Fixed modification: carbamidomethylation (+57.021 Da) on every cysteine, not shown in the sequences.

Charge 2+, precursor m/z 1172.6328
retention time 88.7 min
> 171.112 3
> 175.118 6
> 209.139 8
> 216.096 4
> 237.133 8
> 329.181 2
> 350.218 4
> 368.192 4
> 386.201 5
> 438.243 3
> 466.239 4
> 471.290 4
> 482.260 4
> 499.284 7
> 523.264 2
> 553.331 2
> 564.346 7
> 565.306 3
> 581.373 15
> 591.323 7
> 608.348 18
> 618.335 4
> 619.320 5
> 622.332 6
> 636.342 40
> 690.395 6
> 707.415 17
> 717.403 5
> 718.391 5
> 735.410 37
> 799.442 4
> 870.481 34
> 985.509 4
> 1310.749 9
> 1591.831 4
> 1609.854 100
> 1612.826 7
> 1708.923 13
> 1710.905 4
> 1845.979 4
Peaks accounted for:
- 175.118: y1
- 581.373: y5
- 799.442: y7
- 870.481: y8
- 985.509: y9
- 1310.749: y12
- 1609.854: y15
- 1708.923: y16
- 1845.979: y17
- 171.112: b2
- 386.201: b4
- 499.284: b5
- 636.342: b6
- 735.410: b7
- 564.346: y5-17
- 1591.831: y15-18
- 368.192: b4-18
- 482.260: b5-17
- 618.335: b6-18
- 619.320: b6-17
- 717.403: b7-18
- 718.391: b7-17
- 471.290: a5
- 608.348: a6
- 707.415: a7
- 209.139: HV-28 internal
- 216.096: TN internal
- 237.133: HV internal
- 329.181: ITN internal
- 350.218: LHV internal
- 466.239: TNLH internal
Shortlist:
  GITNLHVPSDVIIDASMPPVIR (confidence 0.99)
Monoisotopic mass: 2343.2621 Da | Precursor error: -4.7 ppm | Bond coverage: 11 of 21 | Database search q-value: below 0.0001 | From protein: Isocitrate dehydrogenase [NADP] (idh, A0A0K2G8E9) | Species: Nitrospira moscoviensis

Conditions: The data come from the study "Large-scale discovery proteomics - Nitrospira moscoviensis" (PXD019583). Origin (species): Nitrospira moscoviensis. Conditions of this sample: run type: fraction series; strain: M-1; genome: NZ_CP011801.1; material: cells; medium: NOB mineral salts medium with nitrite; setting: membrane bioreactor, steady state; extract: soluble protein fraction, high pH reversed-phase fractionated; fraction: high pH fraction 6. The protease here was trypsin. Tandem mass spectra were obtained on Q Exactive.